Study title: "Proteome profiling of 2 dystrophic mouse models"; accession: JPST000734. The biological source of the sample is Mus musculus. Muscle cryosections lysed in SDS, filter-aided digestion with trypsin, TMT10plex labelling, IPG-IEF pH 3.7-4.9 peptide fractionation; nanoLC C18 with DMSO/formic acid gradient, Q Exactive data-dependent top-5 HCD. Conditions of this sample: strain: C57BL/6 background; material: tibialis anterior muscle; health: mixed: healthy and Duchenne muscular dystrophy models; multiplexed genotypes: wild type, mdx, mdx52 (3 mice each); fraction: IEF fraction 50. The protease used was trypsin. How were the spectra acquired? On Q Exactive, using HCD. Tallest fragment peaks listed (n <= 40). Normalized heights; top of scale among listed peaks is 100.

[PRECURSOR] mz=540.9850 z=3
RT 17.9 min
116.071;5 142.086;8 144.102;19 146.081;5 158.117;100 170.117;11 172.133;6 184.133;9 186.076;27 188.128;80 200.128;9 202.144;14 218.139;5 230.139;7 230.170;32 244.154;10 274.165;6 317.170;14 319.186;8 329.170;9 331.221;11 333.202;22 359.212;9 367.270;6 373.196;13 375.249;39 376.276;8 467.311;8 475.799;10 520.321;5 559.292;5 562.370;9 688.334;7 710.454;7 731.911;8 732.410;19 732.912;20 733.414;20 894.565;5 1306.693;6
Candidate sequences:
* [TMT6plex]-EAEEAEK[TMT6plex]K[TMT6plex] [0.90]
Calculated mass: 1619.9339 Da
Matched intensity: 14%
Bonds covered: 5 of 7
Protein: RWD domain-containing protein 1 (Rwdd1, Q9CQK7)
Residues: 132-139
Precursor neutral mass: 1619.933 Da
Ion assignments: tag ion 230.170, a1 331.221, b1 359.212, y2^2+ 367.270, y1 376.276, y4^2+ 467.311, b3 559.292, b4 688.334